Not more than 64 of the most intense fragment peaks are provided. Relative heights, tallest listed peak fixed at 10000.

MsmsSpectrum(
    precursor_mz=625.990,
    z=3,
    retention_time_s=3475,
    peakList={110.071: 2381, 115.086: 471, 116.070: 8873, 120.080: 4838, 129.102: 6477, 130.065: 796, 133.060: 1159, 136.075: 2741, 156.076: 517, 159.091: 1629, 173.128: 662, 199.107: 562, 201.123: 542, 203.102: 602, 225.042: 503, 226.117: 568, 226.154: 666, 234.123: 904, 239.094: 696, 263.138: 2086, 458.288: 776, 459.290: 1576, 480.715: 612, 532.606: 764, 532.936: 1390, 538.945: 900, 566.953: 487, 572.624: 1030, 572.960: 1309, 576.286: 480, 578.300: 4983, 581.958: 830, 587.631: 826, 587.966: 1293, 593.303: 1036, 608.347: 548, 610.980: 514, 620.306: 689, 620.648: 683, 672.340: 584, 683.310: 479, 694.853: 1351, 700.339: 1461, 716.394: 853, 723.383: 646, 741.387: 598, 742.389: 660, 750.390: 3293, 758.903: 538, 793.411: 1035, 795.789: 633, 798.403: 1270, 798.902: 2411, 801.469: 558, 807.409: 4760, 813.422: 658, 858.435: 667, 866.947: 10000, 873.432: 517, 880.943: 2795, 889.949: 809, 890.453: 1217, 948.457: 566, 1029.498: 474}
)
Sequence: WDRELISERWKNFP
Conf.: firm
Formula: C87H126N24O23; Calculated monoisotopic mass: 1874.9428 Da; Explained intensity: 39%; Bonds covered: 7 of 13; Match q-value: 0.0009; Source protein: Hemopexin (HPX, P02790); Location: 81-94; Organism: Homo sapiens; Precursor neutral mass: 1874.948 Da; Order not fixed by the main ion series: W1-L5, S7-E8, W10-K11
Ion assignments:
116.070 → y_1
120.080 → immonium F
159.091 → immonium W
263.138 → y_2
593.303 → b_9²⁺
620.306 → p-NH3³⁺
672.340 → a_5
683.310 → b_5-NH3
700.339 → b_5
741.387 → b_11-H2O²⁺
750.390 → b_11²⁺
798.403 → b_12-H2O²⁺
798.902 → b_12-NH3²⁺
807.409 → b_12²⁺
813.422 → b_6
880.943 → b_13²⁺
1029.498 → b_8

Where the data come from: The sample comes from Homo sapiens. Sample details: material: tumor tissue; clinical group: clear cell renal cell carcinoma; extract: HLA class II peptides (Tü39 and L243 immunoprecipitation). Undigested sample; no protease applied. Data were collected with HCD fragmentation on LTQ Orbitrap.